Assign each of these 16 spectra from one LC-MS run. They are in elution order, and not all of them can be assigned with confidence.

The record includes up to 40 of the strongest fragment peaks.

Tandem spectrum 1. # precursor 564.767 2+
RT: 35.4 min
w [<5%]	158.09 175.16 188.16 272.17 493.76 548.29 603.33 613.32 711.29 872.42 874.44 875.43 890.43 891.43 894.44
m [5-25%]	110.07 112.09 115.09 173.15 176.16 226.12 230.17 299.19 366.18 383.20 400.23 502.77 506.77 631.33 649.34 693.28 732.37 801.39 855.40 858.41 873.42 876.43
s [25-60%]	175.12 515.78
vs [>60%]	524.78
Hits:
1. (tmt)-S(ph)GSSTPQR (prob. 75%)
2. (tmt)-SGSST(ph)PQR (prob. 15%)
Positional isomers that this scan does not fully resolve.
Protein: 5'-AMP-activated protein kinase catalytic subunit alpha-2 (Prkaa2, Q8BRK8); Residues: 481-488
Peak identities, assuming the first: immonium R-NH3 (112.09) | y1-NH3 (158.09) | y1 (175.12) | tag ion (230.17) | y3-NH3 (383.20) | y3 (400.23) | p-H3PO4++ (515.78) | b5-H3PO4 (631.33) | b5-H2O (711.29) | y7 (732.37)

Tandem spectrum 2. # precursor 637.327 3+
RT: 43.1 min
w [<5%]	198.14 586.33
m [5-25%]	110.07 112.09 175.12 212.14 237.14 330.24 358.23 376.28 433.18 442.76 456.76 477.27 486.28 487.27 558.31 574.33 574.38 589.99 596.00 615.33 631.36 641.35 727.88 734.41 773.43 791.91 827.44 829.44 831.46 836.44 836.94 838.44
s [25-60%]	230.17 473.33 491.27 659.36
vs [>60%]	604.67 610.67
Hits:
1. (tmt)-QEATPRS(ph)PC(cam)TPK(tmt) (prob. 98%)
Modified residues: a TMT 6/10/11-plex tag on the N-terminus, phosphorylation on S7, carbamidomethylation on C9 and a TMT 6/10/11-plex tag on K12; Theoretical neutral mass: 1908.9534 Da; Explained intensity: 58%; Cleavages seen: 10 of 11; Protein: Microtubule-associated protein 1A (Map1a, Q9QYR6); Residues: 1153-1164; Order not shown by the fragments: P5-R6
Peak identities: immonium R-NH3 (112.09) | tag ion (230.17) | a1 (330.24) | b1 (358.23) | y1 (376.28) | b6++ (456.76) | y2 (473.33) | b2 (487.27) | b7-H3PO4++ (491.27) | b3 (558.31) | y3 (574.38) | p-H3PO4+++ (604.67) | a4 (631.36) | b4-H2O (641.35) | b4 (659.36) | y4 (734.41) | y5 (831.46)

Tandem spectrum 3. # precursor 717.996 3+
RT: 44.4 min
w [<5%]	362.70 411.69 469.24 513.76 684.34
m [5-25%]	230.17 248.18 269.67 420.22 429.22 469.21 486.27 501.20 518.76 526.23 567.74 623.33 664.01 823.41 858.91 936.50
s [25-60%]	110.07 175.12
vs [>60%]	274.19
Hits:
1. (tmt)-M(ox)RS(ph)ADDNTLAEHPDVR (prob. 85%)
Modified residues: a TMT 6/10/11-plex tag on the N-terminus, oxidation on M1 and phosphorylation on S3; Theoretical neutral mass: 2150.9619 Da; Explained intensity: 76%; Cleavages seen: 7 of 15; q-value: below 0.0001; Protein: Protein phosphatase 1 regulatory subunit 3F (Ppp1r3f, Q9JIG4); Residues: 342-357; Order not shown by the fragments: M1-D6, N7-T8, A10-E11, P13-D14
Peak identities: immonium H (110.07) | y1 (175.12) | tag ion (230.17) | y2 (274.19) | y4-NH3 (469.24) | y4 (486.27) | b6++ (501.20) | y5 (623.33) | y7 (823.41) | y8 (936.50)

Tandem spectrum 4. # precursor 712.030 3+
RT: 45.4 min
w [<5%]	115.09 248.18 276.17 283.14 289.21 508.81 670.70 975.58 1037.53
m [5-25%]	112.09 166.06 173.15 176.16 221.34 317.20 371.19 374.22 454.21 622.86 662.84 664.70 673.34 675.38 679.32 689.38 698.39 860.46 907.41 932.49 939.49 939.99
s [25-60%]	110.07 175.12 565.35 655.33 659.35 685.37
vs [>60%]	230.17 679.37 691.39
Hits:
1. (tmt)-SGPS(ph)DHDLK(tmt)PNATTR (prob. 99%)
Modified residues: a TMT 6/10/11-plex tag on the N-terminus, phosphorylation on S4 and a TMT 6/10/11-plex tag on K9; Theoretical neutral mass: 2133.0621 Da; Explained intensity: 73%; Cleavages seen: 9 of 14; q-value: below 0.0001; Protein: Phosphatidylinositol 3-kinase catalytic subunit type 3 (Pik3c3, Q6PF93); Residues: 279-293; Order not shown by the fragments: P3-D5, P10-T13
Peak identities: immonium H (110.07) | immonium R-NH3 (112.09) | y1 (175.12) | tag ion (230.17) | y2 (276.17) | int PNA (283.14) | a1 (289.21) | b1 (317.20) | b2 (374.22) | b7-H3PO4++ (454.21) | y7++ (508.81) | y8++ (565.35) | y9++ (622.86) | b5-H3PO4 (655.33) | y6 (659.35) | p-H3PO4+++ (679.37) | b9-H3PO4++ (689.38) | y10++ (691.39) | y14-H3PO4++ (860.46) | b7-H3PO4 (907.41)

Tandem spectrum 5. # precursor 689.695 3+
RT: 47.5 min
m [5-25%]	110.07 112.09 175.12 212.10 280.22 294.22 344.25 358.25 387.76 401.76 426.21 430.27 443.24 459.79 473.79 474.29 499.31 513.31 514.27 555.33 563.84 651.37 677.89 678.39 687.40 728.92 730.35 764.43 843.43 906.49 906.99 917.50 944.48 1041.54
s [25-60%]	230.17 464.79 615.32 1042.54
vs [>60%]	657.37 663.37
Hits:
1. (tmt)-K(tmt)QSGS(ph)PTLDTAPNGR (prob. 99%)
Modified residues: a TMT 6/10/11-plex tag on the N-terminus, a TMT 6/10/11-plex tag on K1 and phosphorylation on S5; Theoretical neutral mass: 2066.0563 Da; Explained intensity: 43%; Cleavages seen: 12 of 14; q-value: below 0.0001; Protein: Sodium-dependent neutral amino acid transporter B(0)AT2 (Slc6a15, Q8BG16); Residues: 697-711; Order not shown by the fragments: P12-G14
Peak identities: immonium R-NH3 (112.09) | y1 (175.12) | tag ion (230.17) | b1++ (294.22) | b2++ (358.25) | b3++ (401.76) | y4-NH3 (426.21) | b4++ (430.27) | y4 (443.24) | b5-H3PO4++ (464.79) | b6-H3PO4++ (513.31) | y5 (514.27) | b7-H3PO4++ (563.84) | y6 (615.32) | b9-H3PO4++ (677.89) | y7 (730.35) | y8 (843.43) | y9 (944.48) | y10 (1041.54)

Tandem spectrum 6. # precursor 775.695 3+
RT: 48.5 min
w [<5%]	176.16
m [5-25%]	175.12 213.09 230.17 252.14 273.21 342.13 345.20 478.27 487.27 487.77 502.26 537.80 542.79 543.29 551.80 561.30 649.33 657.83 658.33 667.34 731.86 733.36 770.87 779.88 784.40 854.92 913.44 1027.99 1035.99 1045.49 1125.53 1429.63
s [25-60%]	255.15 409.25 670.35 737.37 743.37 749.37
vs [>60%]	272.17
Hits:
1. (tmt)-DK(tmt)DSS(ph)EPDENPATEPR (prob. 70%)
2. (tmt)-DK(tmt)DS(ph)SEPDENPATEPR (prob. 25%)
Positional isomers that this scan does not fully resolve.
Protein: Hepatic and glial cell adhesion molecule (Hepacam, Q640R3); Residues: 317-332
Peak identities, assuming the first: y1 (175.12) | int PD (213.09) | tag ion (230.17) | y2-NH3 (255.15) | y2 (272.17) | int EPD (342.13) | b1 (345.20) | b3++ (409.25) | b5-H3PO4++ (487.27) | b5-H3PO4++ iso1 (487.77) | y4 (502.26) | b6-H3PO4++ (551.80) | b8-H3PO4++ (657.83) | b8-H3PO4++ iso1 (658.33) | y6 (670.35) | y7 (784.40) | y8 (913.44) | y10 (1125.53)

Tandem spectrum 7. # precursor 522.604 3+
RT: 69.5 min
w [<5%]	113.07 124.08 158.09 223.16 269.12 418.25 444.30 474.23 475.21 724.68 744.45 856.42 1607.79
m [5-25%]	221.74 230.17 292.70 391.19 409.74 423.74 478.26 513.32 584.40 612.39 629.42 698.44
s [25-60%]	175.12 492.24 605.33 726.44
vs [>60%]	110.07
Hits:
1. (tmt)-TLS(ph)VNHLTSER (prob. 95%)
Modified residues: a TMT 6/10/11-plex tag on the N-terminus and phosphorylation on S3; Theoretical neutral mass: 1564.7813 Da; Explained intensity: 72%; Cleavages seen: 6 of 10; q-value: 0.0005; Protein: Potassium channel subfamily K member 2 (Kcnk2, P97438); Residues: 383-393; Order not shown by the fragments: T1-L2, S3-V4, N5-H6, S9-E10
Peak identities: immonium H (110.07) | y1-NH3 (158.09) | y1 (175.12) | tag ion (230.17) | y3 (391.19) | b2 (444.30) | y4-H2O (474.23) | y4-NH3 (475.21) | y4 (492.24) | b3-H3PO4 (513.32) | y5 (605.33) | b4-H3PO4 (612.39) | b5-H3PO4 (726.44) | y7 (856.42)

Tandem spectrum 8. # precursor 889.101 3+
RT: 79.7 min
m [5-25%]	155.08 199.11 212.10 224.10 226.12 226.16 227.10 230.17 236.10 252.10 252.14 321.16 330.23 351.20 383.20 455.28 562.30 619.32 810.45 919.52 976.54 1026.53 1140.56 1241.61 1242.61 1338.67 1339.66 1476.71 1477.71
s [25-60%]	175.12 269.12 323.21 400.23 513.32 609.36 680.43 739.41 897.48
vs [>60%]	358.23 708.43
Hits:
1. (tmt)-QPPGVPNGPSS(ph)PTNESAPELPQR (prob. 75%)
2. (tmt)-QPPGVPNGPS(ph)SPTNESAPELPQR (prob. 20%)
Positional isomers that this scan does not fully resolve.
Protein: WAS/WASL-interacting protein family member 2 (Wipf2, Q6PEV3); Residues: 257-279
Peak identities, assuming the first: int PG (155.08) | y1 (175.12) | int PT (199.11) | int PN (212.10) | int PQ (226.12) | int PE (227.10) | tag ion (230.17) | int PPG (252.14) | int PNG (269.12) | a1 (330.23) | int PPGV (351.20) | b1 (358.23) | y3-NH3 (383.20) | y3 (400.23) | b2 (455.28) | y4 (513.32) | int PPGVPN (562.30) | b4 (609.36) | a5 (680.43) | b5 (708.43) | y6 (739.41) | y7 (810.45) | y8 (897.48) | b7 (919.52) | b8 (976.54) | y9 (1026.53) | y10 (1140.56) | y11 (1241.61) | y11 iso1 (1242.61) | y12 (1338.67)

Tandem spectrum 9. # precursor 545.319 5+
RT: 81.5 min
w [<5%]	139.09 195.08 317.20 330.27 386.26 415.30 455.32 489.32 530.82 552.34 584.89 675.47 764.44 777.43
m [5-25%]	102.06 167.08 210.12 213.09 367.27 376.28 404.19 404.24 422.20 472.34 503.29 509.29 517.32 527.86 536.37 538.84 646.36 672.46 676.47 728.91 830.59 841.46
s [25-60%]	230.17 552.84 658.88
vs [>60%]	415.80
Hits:
1. (tmt)-SSIETK(tmt)PDAS(ph)PQLPK(tmt)K(tmt) (prob. 99%)
Modified residues: a TMT 6/10/11-plex tag on the N-terminus, a TMT 6/10/11-plex tag on K6, phosphorylation on S10, a TMT 6/10/11-plex tag on K15 and a TMT 6/10/11-plex tag on K16; Theoretical neutral mass: 2721.5489 Da; Explained intensity: 75%; Cleavages seen: 12 of 15; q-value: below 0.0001; Protein: Protein Aster-B (Gramd1b, Q80TI0); Residues: 265-280; Order not shown by the fragments: T5-K6, P7-D8, A9-S10
Peak identities: immonium E (102.06) | int PD (213.09) | tag ion (230.17) | b1 (317.20) | y2++ (367.27) | y1 (376.28) | b2 (404.24) | y3++ (415.80) | int K(tmt)P (455.32) | y4++ (472.34) | a3 (489.32) | b3 (517.32) | y5-NH3++ (527.86) | y5++ (536.37) | b6++ (552.84) | y6++ (584.89) | b4 (646.36) | b8++ (658.88) | b10-H3PO4++ (728.91) | b11-H3PO4++ (777.43) | y3 (830.59) | b12-H3PO4++ (841.46)

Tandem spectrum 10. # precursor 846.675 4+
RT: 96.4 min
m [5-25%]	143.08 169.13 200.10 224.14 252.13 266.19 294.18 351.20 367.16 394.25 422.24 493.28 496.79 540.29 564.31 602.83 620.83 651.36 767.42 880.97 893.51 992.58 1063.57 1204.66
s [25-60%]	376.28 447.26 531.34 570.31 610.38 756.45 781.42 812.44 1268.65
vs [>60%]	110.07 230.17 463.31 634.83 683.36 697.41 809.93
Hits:
1. (tmt)-TSLPQHVM(ox)EPPVGAAAAGTS(ph)GSSLDSFSK(tmt) (prob. 25%)
2. (tmt)-TSLPQHVM(ox)EPPVGAAAAGTSGSS(ph)LDSFSK(tmt) (prob. 25%)
3. (tmt)-TSLPQHVM(ox)EPPVGAAAAGTSGS(ph)SLDSFSK(tmt) (prob. 25%)
4. (tmt)-TSLPQHVM(ox)EPPVGAAAAGT(ph)SGSSLDSFSK(tmt) (prob. 20%)
Positional isomers that this scan does not fully resolve.
Protein: Proline-rich transmembrane protein 3 (Prrt3, Q6PE13); Residues: 873-901
Peak identities, assuming the first: immonium H (110.07) | int AA (143.08) | int GAA (200.10) | tag ion (230.17) | int PPV (294.18) | int PPVG (351.20) | y1 (376.28) | int PPVGA (422.24) | b6++ (447.26) | y2 (463.31) | int PPVGAA (493.28) | b7++ (496.79) | b3 (531.34) | b8++ (570.31) | y3 (610.38) | b9++ (634.83) | b10++ (683.36) | y4 (697.41) | b5 (756.45) | b12++ (781.42) | b13++ (809.93) | y5 (812.44) | b15++ (880.97) | b6 (893.51) | b7 (992.58) | b9-CH4SO (1204.66) | b9 (1268.65)

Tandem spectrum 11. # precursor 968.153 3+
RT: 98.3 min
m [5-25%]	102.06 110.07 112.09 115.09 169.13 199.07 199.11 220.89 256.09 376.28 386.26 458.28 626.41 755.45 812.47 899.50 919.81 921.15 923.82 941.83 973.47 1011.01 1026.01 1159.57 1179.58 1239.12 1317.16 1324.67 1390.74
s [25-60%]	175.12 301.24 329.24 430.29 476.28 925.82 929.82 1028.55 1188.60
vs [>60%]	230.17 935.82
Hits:
1. (tmt)-VTPVEGSEIGSETLSVSSS(ph)RDSTLR (prob. 20%)
2. (tmt)-VTPVEGSEIGSETLSVSS(ph)SRDSTLR (prob. 20%)
3. (tmt)-VTPVEGSEIGSETLSVS(ph)SSRDSTLR (prob. 15%)
4. (tmt)-VTPVEGSEIGSETLS(ph)VSSSRDSTLR (prob. 15%)
Positional isomers that this scan does not fully resolve.
Peak identities, assuming the first: immonium E (102.06) | immonium R-NH3 (112.09) | y1 (175.12) | tag ion (230.17) | a1 (301.24) | b1 (329.24) | b2 (430.29) | y4-H2O (458.28) | y4 (476.28) | b4 (626.41) | b5 (755.45) | b6 (812.47) | b7 (899.50) | b8 (1028.55) | y13-H3PO4 (1390.74)

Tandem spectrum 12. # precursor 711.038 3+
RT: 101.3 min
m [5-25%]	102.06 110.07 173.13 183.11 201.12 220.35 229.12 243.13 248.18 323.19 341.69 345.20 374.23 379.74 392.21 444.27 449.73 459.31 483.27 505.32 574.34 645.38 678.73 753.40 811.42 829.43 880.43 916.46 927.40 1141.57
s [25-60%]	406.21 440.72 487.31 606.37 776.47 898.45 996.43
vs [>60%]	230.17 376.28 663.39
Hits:
1. (tmt)-GSISS(ph)GESIEVLGTEK(tmt) (prob. 98%)
Modified residues: a TMT 6/10/11-plex tag on the N-terminus, phosphorylation on S5 and a TMT 6/10/11-plex tag on K16; Theoretical neutral mass: 2130.0863 Da; Explained intensity: 68%; Cleavages seen: 9 of 15; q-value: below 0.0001; Protein: Guanine nucleotide exchange protein SMCR8 (Smcr8, Q3UMB5); Residues: 463-478; Order not shown by the fragments: G1-S2, S5-E7, S8-V11
Peak identities: immonium E (102.06) | int SI-CO (173.13) | int SI-H2O (183.11) | int SI (201.12) | int EV (229.12) | tag ion (230.17) | int IE (243.13) | y4-H2O++ (323.19) | b2 (374.23) | y1 (376.28) | a3 (459.31) | b3 (487.31) | y2 (505.32) | b4 (574.34) | y3 (606.37) | y4-H2O (645.38) | y4 (663.39) | y5 (776.47) | b7-H3PO4 (829.43) | b8-H3PO4 (916.46) | b7 (927.40) | b8-H2O (996.43)

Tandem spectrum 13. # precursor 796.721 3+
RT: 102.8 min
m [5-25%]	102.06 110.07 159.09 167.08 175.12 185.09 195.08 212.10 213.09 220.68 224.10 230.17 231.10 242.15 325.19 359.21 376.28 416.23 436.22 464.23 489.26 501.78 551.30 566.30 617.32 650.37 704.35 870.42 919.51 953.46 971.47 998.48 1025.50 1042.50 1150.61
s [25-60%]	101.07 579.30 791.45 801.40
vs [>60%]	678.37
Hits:
1. (tmt)-EGYVLQTEVATS(ph)PSGAWQR (prob. 85%)
2. (tmt)-EGYVLQT(ph)EVATSPSGAWQR (prob. 15%)
Positional isomers that this scan does not fully resolve.
Modified residues: a TMT 6/10/11-plex tag on the N-terminus and phosphorylation on S12; Theoretical neutral mass: 2387.1361 Da; Explained intensity: 76%; Cleavages seen: 11 of 18; Order not shown by the fragments: T7-S12, G15-A16, W17-Q18
Peak identities, assuming the first: immonium Q (101.07) | immonium E (102.06) | immonium W (159.09) | int PS-H2O (167.08) | y1 (175.12) | int PS (185.09) | int TE-H2O (213.09) | tag ion (230.17) | int TE (231.10) | int LQ (242.15) | b1 (359.21) | b2 (416.23) | y3 (489.26) | a3 (551.30) | b3 (579.30) | y5 (617.32) | a4 (650.37) | b4 (678.37) | y6 (704.35) | b5 (791.45) | y7 (801.40) | y8-H3PO4 (870.42) | b6 (919.51) | y9-H3PO4 (971.47) | y10-H3PO4 (1042.50)

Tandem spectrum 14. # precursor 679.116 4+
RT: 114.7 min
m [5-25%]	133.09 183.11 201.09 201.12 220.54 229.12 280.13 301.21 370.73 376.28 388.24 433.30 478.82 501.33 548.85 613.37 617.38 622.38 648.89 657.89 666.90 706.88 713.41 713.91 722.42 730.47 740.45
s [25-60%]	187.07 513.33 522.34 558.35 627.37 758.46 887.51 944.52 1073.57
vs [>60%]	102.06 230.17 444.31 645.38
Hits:
1. (tmt)-ASLGSLEGEVEAEASS(ph)PK(tmt)GK(tmt) (prob. 98%)
Modified residues: a TMT 6/10/11-plex tag on the N-terminus, phosphorylation on S16, a TMT 6/10/11-plex tag on K18 and a TMT 6/10/11-plex tag on K20; Theoretical neutral mass: 2712.4191 Da; Explained intensity: 79%; Cleavages seen: 13 of 19; Protein: AHNAK nucleoprotein (Ahnak, E9Q616); Residues: 5521-5540; Order not shown by the fragments: V10-E11, A12-S16, P17-K18
Peak identities: immonium E (102.06) | int SL-H2O (183.11) | int EG (187.07) | int EA (201.09) | int SL (201.12) | int EV (229.12) | tag ion (230.17) | b1 (301.21) | y1 (376.28) | b2 (388.24) | y2 (433.30) | y4++ (444.31) | y5-H3PO4++ (478.82) | b3 (501.33) | y6-H3PO4++ (522.34) | b4 (558.35) | a5 (617.38) | y8-H3PO4++ (622.38) | b5-H2O (627.37) | b5 (645.38) | y9-H3PO4++ (657.89) | y9++ (706.88) | y10-H3PO4++ (722.42) | b6-H2O (740.45) | b6 (758.46) | b7 (887.51) | b8 (944.52) | b9 (1073.57)

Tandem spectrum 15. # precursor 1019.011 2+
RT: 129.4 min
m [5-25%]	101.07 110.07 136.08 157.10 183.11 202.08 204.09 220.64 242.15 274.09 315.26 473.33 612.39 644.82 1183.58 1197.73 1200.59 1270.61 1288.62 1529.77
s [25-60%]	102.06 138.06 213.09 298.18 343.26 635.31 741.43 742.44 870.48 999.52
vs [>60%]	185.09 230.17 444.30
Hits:
1. (tmt)-LTPAEEESNSLQLLS(ph)P (prob. 99%)
Modified residues: a TMT 6/10/11-plex tag on the N-terminus and phosphorylation on S15; Theoretical neutral mass: 2035.9918 Da; Explained intensity: 65%; Cleavages seen: 7 of 15; Protein: Metaxin (Mtx3, D3YTP3); Residues: 297-312; Order not shown by the fragments: P3-A4, S8-N9, S10-P16
Peak identities: immonium Q (101.07) | immonium E (102.06) | y2-H3PO4 (185.09) | int SN (202.08) | tag ion (230.17) | int LQ (242.15) | y3-H3PO4 (298.18) | a1 (315.26) | b1 (343.26) | b2 (444.30) | b4 (612.39) | b5 (741.43) | b6 (870.48) | b7 (999.52) | b9-NH3 (1183.58) | b9 (1200.59) | b10-NH3 (1270.61)

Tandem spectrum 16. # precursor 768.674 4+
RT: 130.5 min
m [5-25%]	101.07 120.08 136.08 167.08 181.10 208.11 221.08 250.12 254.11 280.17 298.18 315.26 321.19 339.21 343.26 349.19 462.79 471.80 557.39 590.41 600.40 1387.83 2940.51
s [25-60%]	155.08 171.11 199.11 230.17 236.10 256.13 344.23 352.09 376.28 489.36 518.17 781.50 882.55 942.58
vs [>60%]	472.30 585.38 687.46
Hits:
1. (tmt)-IEIPVTPTSQSVPSS(ph)PSIPGTPTLK(tmt) (prob. 35%)
2. (tmt)-IEIPVTPTS(ph)QSVPSSPSIPGTPTLK(tmt) (prob. 15%)
3. (tmt)-IEIPVTPTSQS(ph)VPSSPSIPGTPTLK(tmt) (prob. 10%)
4. (tmt)-IEIPVTPT(ph)SQSVPSSPSIPGTPTLK(tmt) (prob. 10%)
Positional isomers that this scan does not fully resolve.
Peak identities, assuming the first: immonium Q (101.07) | int PG (155.08) | int TP-CO (171.11) | int TP-H2O (181.10) | int TP (199.11) | tag ion (230.17) | int PGT (256.13) | int PVT-H2O (280.17) | int PVT (298.18) | a1 (315.26) | b1 (343.26) | y4++ (344.23) | int PSS(ph) (352.09) | y1 (376.28) | y7-H2O++ (462.79) | y7++ (471.80) | b2 (472.30) | y2 (489.36) | a3 (557.39) | b3 (585.38) | y3 (590.41) | y4 (687.46) | b5 (781.50) | b6 (882.55) | y7 (942.58)

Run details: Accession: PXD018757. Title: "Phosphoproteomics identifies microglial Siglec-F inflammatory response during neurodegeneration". Source species: Mus musculus. The sample: method: TMT labelled, phosphopeptide enrichment, LC-MS/MS. Digestion: trypsin. The experiment used HCD for fragmentation.